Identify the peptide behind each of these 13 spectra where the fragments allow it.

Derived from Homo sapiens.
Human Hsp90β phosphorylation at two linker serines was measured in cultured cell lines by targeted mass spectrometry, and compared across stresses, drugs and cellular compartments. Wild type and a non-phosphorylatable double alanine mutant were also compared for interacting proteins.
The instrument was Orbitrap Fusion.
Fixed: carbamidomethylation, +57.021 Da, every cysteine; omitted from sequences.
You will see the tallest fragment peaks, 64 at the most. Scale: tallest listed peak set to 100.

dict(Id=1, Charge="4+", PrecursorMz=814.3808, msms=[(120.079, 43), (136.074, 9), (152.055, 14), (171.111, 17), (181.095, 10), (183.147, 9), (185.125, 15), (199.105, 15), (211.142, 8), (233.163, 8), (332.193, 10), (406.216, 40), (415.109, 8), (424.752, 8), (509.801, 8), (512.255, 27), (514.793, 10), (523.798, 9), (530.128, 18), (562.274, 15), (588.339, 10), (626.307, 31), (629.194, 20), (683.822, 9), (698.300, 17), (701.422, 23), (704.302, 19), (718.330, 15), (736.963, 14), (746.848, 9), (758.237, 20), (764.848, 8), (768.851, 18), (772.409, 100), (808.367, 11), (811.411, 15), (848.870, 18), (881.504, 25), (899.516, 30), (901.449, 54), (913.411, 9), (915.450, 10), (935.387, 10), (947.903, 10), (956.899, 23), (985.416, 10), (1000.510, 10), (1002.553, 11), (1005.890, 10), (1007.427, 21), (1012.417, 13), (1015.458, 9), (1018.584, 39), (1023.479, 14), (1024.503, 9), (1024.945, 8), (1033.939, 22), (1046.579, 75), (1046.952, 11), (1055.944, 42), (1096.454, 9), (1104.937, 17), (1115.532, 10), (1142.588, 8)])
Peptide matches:
1. LGPGR[+10.0083]PLPTFPTSECTS[+79.9663]DVEPDTR[+10.0083]EMVR[+10.0083]: fairly confident
Error: +0.4 ppm
Cleavages seen: 11 of 27
Precursor neutral mass: 3253.494 Da
Residues whose order the peaks leave open: L1-G2, P3-P6, P8-T9, P11-T12, S13-S17, V19-E20, P21-D22, T23-V27
Ion assignments:
  120.079 imm. F
  171.111 b2
  181.095 int. PT-H2O
  183.147 int. PL-CO
  185.125 y1
  199.105 int. PT
  211.142 int. PL
  406.216 y6^2
  512.255 y8^2
  514.793 b10-H2O^2
  523.798 b10^2
  588.339 b6
  626.307 y10^2
  683.822 y11^2
  701.422 b7
  718.330 y12-H3PO4^2
  736.963 y18^3
  768.851 y13-H3PO4^2
  811.411 y6
  848.870 y14-H3PO4^2
  881.504 b9-H2O
  899.516 b9
  956.899 y16-H3PO4^2
  1005.890 y16^2
  1007.427 y17-H3PO4^2
  1018.584 a10
  1046.579 b10
  1055.944 y18-H3PO4^2
  1104.937 y18^2

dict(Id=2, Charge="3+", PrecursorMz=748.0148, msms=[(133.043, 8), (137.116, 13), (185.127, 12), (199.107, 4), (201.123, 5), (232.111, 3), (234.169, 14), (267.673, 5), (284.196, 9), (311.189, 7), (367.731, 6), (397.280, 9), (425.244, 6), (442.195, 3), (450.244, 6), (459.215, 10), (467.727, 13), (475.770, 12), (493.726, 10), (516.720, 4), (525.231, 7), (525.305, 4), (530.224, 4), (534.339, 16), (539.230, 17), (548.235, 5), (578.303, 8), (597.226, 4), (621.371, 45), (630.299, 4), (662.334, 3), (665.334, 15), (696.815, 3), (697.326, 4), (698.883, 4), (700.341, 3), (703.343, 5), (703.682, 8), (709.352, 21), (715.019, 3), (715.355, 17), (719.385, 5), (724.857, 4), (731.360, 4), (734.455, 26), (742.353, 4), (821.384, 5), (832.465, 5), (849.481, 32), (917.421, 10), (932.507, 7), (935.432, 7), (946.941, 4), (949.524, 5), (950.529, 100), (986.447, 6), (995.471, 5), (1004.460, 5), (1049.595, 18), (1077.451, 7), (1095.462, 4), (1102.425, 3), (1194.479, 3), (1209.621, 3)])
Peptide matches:
1. K[+8.0142]PTDGASSS[+79.9663]NCVTDISHLVR[+10.0083]: tentative
2. K[+8.0142]PTDGASS[+79.9663]SNCVTDISHLVR[+10.0083]: doubtful
3. K[+8.0142]PTDGAS[+79.9663]SSNCVTDISHLVR[+10.0083]: doubtful
Precursor neutral mass: 2241.023 Da
Ion assignments (first sequence):
  133.043 imm. C(cam)
  185.127 y1
  199.107 int. PT
  201.123 int. VT
  234.169 b2
  267.673 y4^2
  284.196 y2
  311.189 y5^2
  367.731 y6^2
  397.280 y3
  425.244 y7^2
  442.195 int. PTDGA
  450.244 b4
  475.770 y8^2
  525.305 y9^2
  534.339 y4
  548.235 b11-H3PO4^2
  578.303 b6
  597.226 b11^2
  621.371 y5
  662.334 y11^2
  665.334 b7
  715.355 parent-H3PO4^3
  734.455 y6
  821.384 b9-H3PO4
  849.481 y7
  935.432 b10-H3PO4
  950.529 y8
  1049.595 y9
  1095.462 b11-H3PO4
  1209.621 y10

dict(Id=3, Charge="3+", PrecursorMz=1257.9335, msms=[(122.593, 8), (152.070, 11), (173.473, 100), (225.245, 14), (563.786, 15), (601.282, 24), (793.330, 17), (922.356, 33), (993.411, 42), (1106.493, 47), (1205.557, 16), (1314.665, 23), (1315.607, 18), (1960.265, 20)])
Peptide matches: unassigned
Precursor neutral mass: 3770.779 Da

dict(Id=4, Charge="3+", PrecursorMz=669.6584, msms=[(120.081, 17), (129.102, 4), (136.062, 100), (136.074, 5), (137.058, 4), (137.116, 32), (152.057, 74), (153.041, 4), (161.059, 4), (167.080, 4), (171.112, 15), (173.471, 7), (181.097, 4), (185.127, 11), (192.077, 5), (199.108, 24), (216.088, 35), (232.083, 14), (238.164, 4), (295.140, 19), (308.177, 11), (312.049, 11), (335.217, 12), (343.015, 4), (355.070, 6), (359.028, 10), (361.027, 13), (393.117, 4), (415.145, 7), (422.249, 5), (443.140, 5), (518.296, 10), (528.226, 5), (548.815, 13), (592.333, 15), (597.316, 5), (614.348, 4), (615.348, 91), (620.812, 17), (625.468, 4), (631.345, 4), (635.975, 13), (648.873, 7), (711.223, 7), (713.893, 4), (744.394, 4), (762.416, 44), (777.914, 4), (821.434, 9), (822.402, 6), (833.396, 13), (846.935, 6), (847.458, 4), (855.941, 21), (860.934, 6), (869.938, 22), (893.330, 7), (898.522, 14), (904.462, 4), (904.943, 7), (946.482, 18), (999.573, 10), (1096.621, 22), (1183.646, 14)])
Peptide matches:
1. TPS[+79.9663]SEEISPTK[+8.0142]FPGLYR[+10.0083]: fairly confident
2. TPSS[+79.9663]EEISPTK[+8.0142]FPGLYR[+10.0083]: doubtful
Error: +0.8 ppm
Cleavages seen: 13 of 16
Precursor neutral mass: 2005.953 Da
Residues whose order the peaks leave open: G14-Y16
Ion assignments (first sequence):
  120.081 imm. F
  136.074 imm. Y
  171.112 a2
  181.097 b2-H2O
  185.127 y1
  199.108 b2
  238.164 int. TK[+8.0142]
  308.177 y5^2
  335.217 int. PTK[+8.0142]
  422.249 int. SPTK[+8.0142]
  518.296 y4
  548.815 y9^2
  592.333 y10^2
  615.348 y5
  635.975 y16^3
  648.873 y11^2
  711.223 b6
  762.416 y6
  777.914 y13^2
  821.434 y14^2
  855.941 y15-H3PO4^2
  893.330 b8-H2O
  898.522 y7
  904.462 y16-H3PO4^2
  904.943 y15^2
  999.573 y8
  1096.621 y9
  1183.646 y10

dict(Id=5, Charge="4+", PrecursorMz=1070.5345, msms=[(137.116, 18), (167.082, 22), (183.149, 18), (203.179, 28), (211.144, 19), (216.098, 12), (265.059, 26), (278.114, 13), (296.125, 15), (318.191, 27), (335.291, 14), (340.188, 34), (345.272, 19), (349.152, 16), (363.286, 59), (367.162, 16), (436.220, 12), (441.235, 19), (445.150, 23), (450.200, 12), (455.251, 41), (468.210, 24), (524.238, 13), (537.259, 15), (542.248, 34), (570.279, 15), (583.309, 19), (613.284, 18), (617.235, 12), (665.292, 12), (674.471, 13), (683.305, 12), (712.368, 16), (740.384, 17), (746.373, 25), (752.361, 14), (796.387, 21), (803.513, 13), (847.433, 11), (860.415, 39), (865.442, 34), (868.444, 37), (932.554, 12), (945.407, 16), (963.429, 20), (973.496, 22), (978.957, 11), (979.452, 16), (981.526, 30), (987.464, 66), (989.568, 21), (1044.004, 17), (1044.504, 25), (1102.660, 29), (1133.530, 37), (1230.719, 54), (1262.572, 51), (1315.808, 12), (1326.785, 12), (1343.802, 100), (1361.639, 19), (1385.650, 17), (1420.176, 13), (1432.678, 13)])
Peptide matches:
1. K[+8.0142]IIPTLEEGLQLPS[+79.9663]PTATSQLPLESDAVECLNYQHYK[+8.0142]: leaning
2. K[+8.0142]IIPTLEEGLQLPSPTATS[+79.9663]QLPLESDAVECLNYQHYK[+8.0142]: doubtful
3. K[+8.0142]IIPTLEEGLQLPSPT[+79.9663]ATSQLPLESDAVECLNYQHYK[+8.0142]: doubtful
4. K[+8.0142]IIPTLEEGLQLPSPTAT[+79.9663]SQLPLESDAVECLNYQHYK[+8.0142]: doubtful
Precursor neutral mass: 4278.109 Da
Ion assignments (first sequence):
  137.116 y1-H2O
  183.149 int. IP-CO
  211.144 int. IP
  216.098 int. SQ
  265.059 int. PS[+79.9663]
  278.114 int. NY
  318.191 y2
  335.291 a3
  340.188 int. PLE
  345.272 b3-H2O
  363.286 b3
  441.235 int. PTLE
  455.251 y3
  542.248 int. PLESD
  570.279 int. PTLEE
  583.309 y4
  613.284 int. PLESDA
  674.471 b6
  746.373 y5
  803.513 b7
  860.415 y6
  932.554 b8
  973.496 y7
  978.957 y16-NH3^2
  979.452 y25^3
  987.464 y16^2
  989.568 b9
  1044.004 y17^2
  1044.504 y17^2 M+1
  1102.660 b10
  1133.530 y8
  1230.719 b11
  1262.572 y9
  1315.808 a12
  1326.785 b12-NH3
  1343.802 b12
  1361.639 y10
  1432.678 y11

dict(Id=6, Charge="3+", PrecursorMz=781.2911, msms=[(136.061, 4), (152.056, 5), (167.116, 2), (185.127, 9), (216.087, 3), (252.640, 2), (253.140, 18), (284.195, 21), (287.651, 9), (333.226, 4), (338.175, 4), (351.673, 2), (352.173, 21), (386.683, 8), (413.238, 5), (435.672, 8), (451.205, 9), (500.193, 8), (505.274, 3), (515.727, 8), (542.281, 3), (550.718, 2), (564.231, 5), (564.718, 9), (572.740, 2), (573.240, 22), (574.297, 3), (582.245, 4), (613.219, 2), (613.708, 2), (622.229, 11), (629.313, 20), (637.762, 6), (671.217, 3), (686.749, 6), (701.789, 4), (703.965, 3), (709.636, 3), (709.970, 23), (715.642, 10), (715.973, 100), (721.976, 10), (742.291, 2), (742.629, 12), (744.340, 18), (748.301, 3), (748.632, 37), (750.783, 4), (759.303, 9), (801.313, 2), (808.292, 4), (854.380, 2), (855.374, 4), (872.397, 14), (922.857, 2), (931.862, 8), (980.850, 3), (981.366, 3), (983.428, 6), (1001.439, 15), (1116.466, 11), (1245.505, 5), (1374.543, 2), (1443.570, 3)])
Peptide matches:
1. R[+10.0083]R[+10.0083]GDS[+79.9663]ES[+79.9663]EEDEQDSEEVR[+10.0083]: confident
Error: -0.4 ppm
Cleavages seen: 14 of 17
Precursor neutral mass: 2340.851 Da
Residues whose order the peaks leave open: G3-D4, S5-E6
Ion assignments:
  167.116 b2^2
  185.127 y1
  253.140 b4^2
  284.195 y2
  287.651 b5-H3PO4^2
  333.226 b2
  352.173 b6-H3PO4^2
  413.238 y3
  435.672 b7-H3PO4^2
  500.193 b8-H3PO4^2
  505.274 b4
  542.281 y4
  564.718 b9-H3PO4^2
  574.297 b5-H3PO4
  613.708 b9^2
  622.229 b10-H3PO4^2
  629.313 y5
  671.217 b10^2
  686.749 b11-H3PO4^2
  744.340 y6
  748.632 parent-H3PO4^3
  750.783 b12-H3PO4^2
  801.313 b6
  808.292 b13-H3PO4^2
  854.380 y7-H2O
  855.374 y7-NH3
  872.397 y7
  980.850 b16-H3PO4^2
  981.366 b16-H3PO4^2 M+1
  983.428 y8-H2O
  1001.439 y8
  1116.466 y9
  1245.505 y10
  1374.543 y11
  1443.570 y12-H3PO4

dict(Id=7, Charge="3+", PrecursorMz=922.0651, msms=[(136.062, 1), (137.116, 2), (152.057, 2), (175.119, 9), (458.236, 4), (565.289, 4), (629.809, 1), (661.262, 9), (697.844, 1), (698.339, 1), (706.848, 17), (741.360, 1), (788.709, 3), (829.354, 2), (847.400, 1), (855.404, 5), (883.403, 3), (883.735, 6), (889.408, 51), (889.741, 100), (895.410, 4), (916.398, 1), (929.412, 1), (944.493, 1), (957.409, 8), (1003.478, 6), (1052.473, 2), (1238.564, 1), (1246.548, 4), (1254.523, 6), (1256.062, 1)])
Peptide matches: no confident match
Precursor neutral mass: 2763.173 Da

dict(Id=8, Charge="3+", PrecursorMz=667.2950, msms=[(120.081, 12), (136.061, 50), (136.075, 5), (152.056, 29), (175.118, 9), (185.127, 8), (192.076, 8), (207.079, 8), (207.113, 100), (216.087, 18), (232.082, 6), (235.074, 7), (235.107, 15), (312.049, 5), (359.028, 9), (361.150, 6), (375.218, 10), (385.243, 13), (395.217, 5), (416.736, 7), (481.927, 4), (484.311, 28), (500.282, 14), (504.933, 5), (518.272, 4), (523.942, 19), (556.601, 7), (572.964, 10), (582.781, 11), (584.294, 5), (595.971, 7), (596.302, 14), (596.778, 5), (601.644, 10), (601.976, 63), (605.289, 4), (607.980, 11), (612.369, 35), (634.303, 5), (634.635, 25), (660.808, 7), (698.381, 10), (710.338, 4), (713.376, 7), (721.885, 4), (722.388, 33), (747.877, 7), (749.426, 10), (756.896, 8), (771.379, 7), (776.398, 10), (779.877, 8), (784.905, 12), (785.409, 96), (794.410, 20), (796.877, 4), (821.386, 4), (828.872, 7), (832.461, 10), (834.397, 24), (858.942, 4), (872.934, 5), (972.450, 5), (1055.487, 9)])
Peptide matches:
1. SFGS[+79.9663]PNR[+10.0083]AYT[+79.9663]HQVVTR[+10.0083]: confident
Error: +0.7 ppm
Cleavages seen: 7 of 15
Precursor neutral mass: 1998.863 Da
Residues whose order the peaks leave open: S1-F2, G3-S4, P5-T10, V14-T15
Ion assignments:
  120.081 imm. F
  136.075 imm. Y
  185.127 y1
  207.113 a2
  235.107 b2
  361.150 b4-H3PO4
  375.218 y6^2
  385.243 y3
  416.736 y7-H3PO4^2
  484.311 y4
  612.369 y5
  634.635 parent-H3PO4^3
  722.388 y12-H3PO4^2
  749.426 y6
  771.379 y12^2
  832.461 y7-H3PO4
  834.397 y14-H3PO4^2
  972.450 b9-H3PO4

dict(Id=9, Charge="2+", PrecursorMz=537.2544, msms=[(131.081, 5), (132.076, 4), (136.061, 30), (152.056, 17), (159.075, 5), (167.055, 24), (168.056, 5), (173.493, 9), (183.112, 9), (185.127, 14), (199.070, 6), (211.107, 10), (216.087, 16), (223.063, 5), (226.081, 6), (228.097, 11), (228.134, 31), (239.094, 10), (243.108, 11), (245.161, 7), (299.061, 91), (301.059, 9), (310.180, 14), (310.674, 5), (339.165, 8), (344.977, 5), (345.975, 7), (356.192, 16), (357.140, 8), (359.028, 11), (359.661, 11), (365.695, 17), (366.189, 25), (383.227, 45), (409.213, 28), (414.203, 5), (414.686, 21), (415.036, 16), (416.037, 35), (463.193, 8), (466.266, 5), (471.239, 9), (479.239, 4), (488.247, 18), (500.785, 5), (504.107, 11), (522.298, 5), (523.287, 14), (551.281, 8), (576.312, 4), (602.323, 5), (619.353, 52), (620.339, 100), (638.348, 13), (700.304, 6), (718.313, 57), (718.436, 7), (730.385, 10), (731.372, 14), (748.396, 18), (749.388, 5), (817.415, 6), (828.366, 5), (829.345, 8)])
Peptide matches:
1. LNQPGT[+79.9663]PTR[+10.0083]: fairly confident
Error: +0.1 ppm
Cleavages seen: 4 of 8
Precursor neutral mass: 1072.494 Da
Residues whose order the peaks leave open: L1-N2, P4-T6, P7-T8
Ion assignments:
  185.127 y1
  211.107 b2-NH3
  228.134 b2
  243.108 int. NQ
  310.674 y6-H3PO4^2
  339.165 b3-NH3
  356.192 b3
  359.661 y6^2
  383.227 y3
  414.686 y7-H2O^2
  466.266 y4-H3PO4
  523.287 y5-H3PO4
  620.339 y6-H3PO4
  700.304 y6-H2O
  718.313 y6
  748.396 y7-H3PO4
  749.388 y7-H3PO4 M+1
  828.366 y7-H2O
  829.345 y7-NH3

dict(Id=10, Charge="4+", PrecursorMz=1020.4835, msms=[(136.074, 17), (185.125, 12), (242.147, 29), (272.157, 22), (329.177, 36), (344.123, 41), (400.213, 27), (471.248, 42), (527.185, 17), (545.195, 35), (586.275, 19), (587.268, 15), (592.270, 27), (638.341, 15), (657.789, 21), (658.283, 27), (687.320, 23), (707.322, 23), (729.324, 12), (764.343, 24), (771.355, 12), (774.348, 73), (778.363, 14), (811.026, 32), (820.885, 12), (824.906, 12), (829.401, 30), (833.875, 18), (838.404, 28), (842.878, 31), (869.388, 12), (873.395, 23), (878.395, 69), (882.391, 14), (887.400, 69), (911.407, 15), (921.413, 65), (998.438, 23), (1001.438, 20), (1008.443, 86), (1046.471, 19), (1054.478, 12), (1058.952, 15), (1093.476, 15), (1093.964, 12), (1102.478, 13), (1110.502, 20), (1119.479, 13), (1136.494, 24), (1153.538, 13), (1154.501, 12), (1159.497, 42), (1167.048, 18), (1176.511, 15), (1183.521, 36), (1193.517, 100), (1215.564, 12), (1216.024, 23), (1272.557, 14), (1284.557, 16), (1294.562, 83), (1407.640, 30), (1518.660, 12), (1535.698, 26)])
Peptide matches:
1. IR[+10.0083]STST[+79.9663]PNVHMVSTTAPMDSNLIQLTGQSFSTDAAGSR[+10.0083]: doubtful
2. IR[+10.0083]STS[+79.9663]TPNVHMVSTTAPMDSNLIQLTGQSFSTDAAGSR[+10.0083]: doubtful
3. IR[+10.0083]S[+79.9663]TSTPNVHMVSTTAPMDSNLIQLTGQSFSTDAAGSR[+10.0083]: doubtful
4. IR[+10.0083]ST[+79.9663]STPNVHMVSTTAPMDSNLIQLTGQSFSTDAAGSR[+10.0083]: doubtful
Precursor neutral mass: 4077.905 Da
Ion assignments (first sequence):
  185.125 y1
  242.147 int. IQ
  272.157 y2
  329.177 y3
  344.123 int. PMD
  400.213 y4
  471.248 y5
  545.195 int. PMDSN
  586.275 y6
  587.268 y6 M+1
  592.270 b10^2
  638.341 b6-H3PO4
  657.789 b11^2
  658.283 int. PMDSNL
  687.320 y7
  707.322 b12^2
  774.348 y8
  811.026 b22^3
  824.906 y16^2
  838.404 b16-H3PO4^2
  842.878 b15-H2O^2
  878.395 b16-H2O^2
  887.400 b16^2
  921.413 y9
  1001.438 b18^2
  1008.443 y10
  1046.471 b9
  1058.952 b19^2
  1093.476 b20-H2O^2
  1093.964 b20-NH3^2
  1102.478 b20^2
  1110.502 b21-H3PO4^2
  1119.479 y11-NH3
  1136.494 y11
  1153.538 y22^2
  1159.497 b21^2
  1167.048 b22-H3PO4^2
  1176.511 y12-NH3
  1183.521 b10
  1193.517 y12
  1216.024 b22^2
  1272.557 b23^2
  1294.562 y13
  1407.640 y14
  1518.660 y15-NH3
  1535.698 y15

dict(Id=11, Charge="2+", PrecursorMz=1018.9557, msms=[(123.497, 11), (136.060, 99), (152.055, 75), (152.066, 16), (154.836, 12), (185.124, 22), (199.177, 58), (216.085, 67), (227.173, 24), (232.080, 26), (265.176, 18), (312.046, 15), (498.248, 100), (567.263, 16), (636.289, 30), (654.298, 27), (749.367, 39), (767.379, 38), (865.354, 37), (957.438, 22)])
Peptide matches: unknown
Precursor neutral mass: 2035.897 Da

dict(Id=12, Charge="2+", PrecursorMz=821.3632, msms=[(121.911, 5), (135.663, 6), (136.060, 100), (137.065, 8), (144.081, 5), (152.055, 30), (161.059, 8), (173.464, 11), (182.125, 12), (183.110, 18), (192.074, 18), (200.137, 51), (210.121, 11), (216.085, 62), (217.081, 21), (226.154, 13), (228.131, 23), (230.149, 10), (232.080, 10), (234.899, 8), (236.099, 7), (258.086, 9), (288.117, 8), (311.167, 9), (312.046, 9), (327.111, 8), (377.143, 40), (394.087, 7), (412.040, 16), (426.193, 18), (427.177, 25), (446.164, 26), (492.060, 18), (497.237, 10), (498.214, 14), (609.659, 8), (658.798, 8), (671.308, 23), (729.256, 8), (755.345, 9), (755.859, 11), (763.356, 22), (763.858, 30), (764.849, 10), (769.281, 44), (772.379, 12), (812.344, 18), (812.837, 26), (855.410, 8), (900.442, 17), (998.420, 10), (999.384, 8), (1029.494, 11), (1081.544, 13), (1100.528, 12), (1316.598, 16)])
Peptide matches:
1. QVTDAETKPKS[+79.9663]PCT: confident
Error: +0.1 ppm
Cleavages seen: 4 of 13
Precursor neutral mass: 1640.712 Da
Residues whose order the peaks leave open: Q1-V2, T3-E6, T7-K8, P9-S11, P12-T14
Ion assignments:
  200.137 a2
  210.121 b2-H2O
  217.081 int. TD
  226.154 int. KP
  228.131 b2
  230.149 int. TK
  258.086 int. PC
  288.117 int. TDA
  311.167 b3-H2O
  377.143 y3
  426.193 b4-H2O
  427.177 b4-NH3
  446.164 y4-H3PO4
  497.237 b5-H2O
  498.214 b5-NH3
  658.798 y12-H3PO4^2
  671.308 y6-H3PO4
  769.281 y6
  772.379 parent-H3PO4^2
  812.344 parent-H2O^2
  812.837 parent-NH3^2
  855.410 b8-H2O
  900.442 y8-H3PO4
  998.420 y8
  1029.494 y9-H3PO4
  1081.544 b10-NH3
  1100.528 y10-H3PO4
  1316.598 y12-H3PO4

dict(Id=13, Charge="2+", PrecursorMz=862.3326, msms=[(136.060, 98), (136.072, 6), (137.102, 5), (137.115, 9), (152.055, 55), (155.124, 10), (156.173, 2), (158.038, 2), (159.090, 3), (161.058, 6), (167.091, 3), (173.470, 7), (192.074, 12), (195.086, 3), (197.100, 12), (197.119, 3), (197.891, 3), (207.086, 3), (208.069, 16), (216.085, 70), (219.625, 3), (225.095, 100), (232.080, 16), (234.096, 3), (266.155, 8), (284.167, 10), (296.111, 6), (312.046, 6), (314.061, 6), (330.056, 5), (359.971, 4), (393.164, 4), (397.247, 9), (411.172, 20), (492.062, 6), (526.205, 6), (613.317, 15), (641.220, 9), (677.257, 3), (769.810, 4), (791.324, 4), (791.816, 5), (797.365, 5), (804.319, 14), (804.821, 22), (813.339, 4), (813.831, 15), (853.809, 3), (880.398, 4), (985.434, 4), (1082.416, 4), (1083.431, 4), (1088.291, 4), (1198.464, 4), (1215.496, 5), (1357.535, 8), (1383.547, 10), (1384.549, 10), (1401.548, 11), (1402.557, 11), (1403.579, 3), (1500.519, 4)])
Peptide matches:
1. SHWDDSTS[+79.9663]DSELEK[+8.0142]: leaning
2. SHWDDS[+79.9663]TSDSELEK[+8.0142]: doubtful
3. SHWDDST[+79.9663]SDSELEK[+8.0142]: doubtful
Precursor neutral mass: 1722.651 Da
Ion assignments (first sequence):
  137.115 y1-H2O
  155.124 y1
  159.090 imm. W
  197.100 a2
  207.086 b2-H2O
  225.095 b2
  266.155 y2-H2O
  284.167 y2
  393.164 b3-H2O
  397.247 y3
  411.172 b3
  526.205 b4
  613.317 y5
  641.220 b5
  769.810 y13-H3PO4^2
  797.365 y7-H3PO4
  813.339 parent-H3PO4^2
  853.809 parent-NH3^2
  985.434 y9-H3PO4
  1083.431 y9
  1198.464 y10
  1215.496 y11-H3PO4
  1401.548 y12-H3PO4
  1402.557 y12-H3PO4 M+1
  1403.579 y12-H3PO4 M+2